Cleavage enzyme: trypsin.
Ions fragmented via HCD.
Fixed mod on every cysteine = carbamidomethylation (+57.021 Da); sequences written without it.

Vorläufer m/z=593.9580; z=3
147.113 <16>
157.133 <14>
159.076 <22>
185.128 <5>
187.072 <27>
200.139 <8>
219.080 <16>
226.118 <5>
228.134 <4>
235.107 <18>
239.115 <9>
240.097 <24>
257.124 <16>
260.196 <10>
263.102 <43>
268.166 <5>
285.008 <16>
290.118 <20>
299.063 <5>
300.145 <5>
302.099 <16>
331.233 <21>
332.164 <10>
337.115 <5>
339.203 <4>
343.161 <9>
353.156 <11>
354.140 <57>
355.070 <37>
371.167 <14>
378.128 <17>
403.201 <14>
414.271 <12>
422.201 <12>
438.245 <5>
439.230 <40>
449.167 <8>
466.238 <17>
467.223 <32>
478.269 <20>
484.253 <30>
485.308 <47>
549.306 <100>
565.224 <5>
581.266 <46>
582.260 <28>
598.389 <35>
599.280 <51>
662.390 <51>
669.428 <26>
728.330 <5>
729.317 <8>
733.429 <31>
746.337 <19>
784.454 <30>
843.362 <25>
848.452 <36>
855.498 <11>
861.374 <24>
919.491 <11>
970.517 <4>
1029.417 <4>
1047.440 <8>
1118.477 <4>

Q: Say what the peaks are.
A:
147.113,y_1+
260.196,y_2+
331.233,y_3+
478.269,y_4+
549.306,y_5+
662.390,y_6+
733.429,y_7+
848.452,y_8+
919.491,y_9+
257.124,b_2+
371.167,b_3+
484.253,b_4+
599.280,b_5+
861.374,b_7+
1047.440,b_9+
1118.477,b_10+
414.271,y_4-CH4SO+
485.308,y_5-CH4SO+
598.389,y_6-CH4SO+
669.428,y_7-CH4SO+
784.454,y_8-CH4SO+
855.498,y_9-CH4SO+
970.517,y_10-CH4SO+
239.115,b_2-H2O+
240.097,b_2-NH3+
353.156,b_3-H2O+
354.140,b_3-NH3+
466.238,b_4-H2O+
467.223,b_4-NH3+
581.266,b_5-H2O+
728.330,b_6-H2O+
729.317,b_6-NH3+
843.362,b_7-H2O+
157.133,AL-CO internal
159.076,DA-CO internal
185.128,AL internal
187.072,DA internal
200.139,NI-CO internal
219.080,AM[Oxidation] internal
228.134,NI internal
235.107,DF-CO internal
263.102,DF internal
290.118,AM[Oxidation]A internal
302.099,DAD internal
332.164,LAM[Oxidation] internal
343.161,NID internal
378.128,DFD internal
403.201,ALAM[Oxidation] internal
449.167,DFDA internal

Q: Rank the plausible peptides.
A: QQNIDFDADALAM[Oxidation]ALK, 99%

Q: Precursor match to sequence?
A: The error is +0.7 ppm, given a calculated m/z of 593.9576.

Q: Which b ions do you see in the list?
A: b2, b3, b4, b5, b7, b9 and b10.

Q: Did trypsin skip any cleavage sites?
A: There are none.

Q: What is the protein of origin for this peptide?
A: Peptidyl-prolyl cis-trans isomerase (B9G79_06445, A0A1Z3N6W7, Bdellovibrio bacteriovorus), residues 47 to 62.